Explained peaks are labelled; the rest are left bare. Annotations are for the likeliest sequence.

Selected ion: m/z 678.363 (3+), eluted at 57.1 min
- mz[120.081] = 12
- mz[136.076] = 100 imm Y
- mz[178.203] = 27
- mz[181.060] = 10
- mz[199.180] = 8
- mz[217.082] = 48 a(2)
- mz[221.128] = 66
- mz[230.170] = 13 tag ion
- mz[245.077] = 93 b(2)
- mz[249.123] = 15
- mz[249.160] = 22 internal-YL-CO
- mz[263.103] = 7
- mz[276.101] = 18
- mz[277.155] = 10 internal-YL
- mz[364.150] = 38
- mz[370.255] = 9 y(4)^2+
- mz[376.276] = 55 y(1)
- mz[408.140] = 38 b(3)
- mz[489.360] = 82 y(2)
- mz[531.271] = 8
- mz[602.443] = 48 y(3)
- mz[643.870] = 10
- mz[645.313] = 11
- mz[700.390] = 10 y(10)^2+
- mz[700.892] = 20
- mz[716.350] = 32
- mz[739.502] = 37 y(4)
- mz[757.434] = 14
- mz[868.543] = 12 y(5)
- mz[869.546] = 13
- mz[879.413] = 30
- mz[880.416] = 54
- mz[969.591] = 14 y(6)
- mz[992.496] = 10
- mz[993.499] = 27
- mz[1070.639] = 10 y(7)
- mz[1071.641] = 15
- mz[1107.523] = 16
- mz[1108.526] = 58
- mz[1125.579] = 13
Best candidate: DEYLINSQTTEHIIK[+229.1629]
Conf.: 99%
PTMs: a TMT 6/10/11-plex tag on K15; Elemental formula: C87[13C]4H146N21[15N]O30; Monoisotopic mass: 2032.0680 Da; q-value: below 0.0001; Protein: Isoleucine--tRNA ligase, mitochondrial (Iars2, Q8BIJ6); Position in protein: 541-555; Organism: Mus musculus

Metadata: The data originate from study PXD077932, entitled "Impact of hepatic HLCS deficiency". The sample comes from Mus musculus. Conditions of this sample: run type: fraction series; material: liver; genotype: Hlcs floxed; time: 24 h fasted; tmt mix: eGFP-injected control and iCre-injected Hlcs liver knockout; fraction: 21. Digestion enzyme: trypsin. Note that the data were acquired on Orbitrap Fusion Lumos with HCD fragmentation.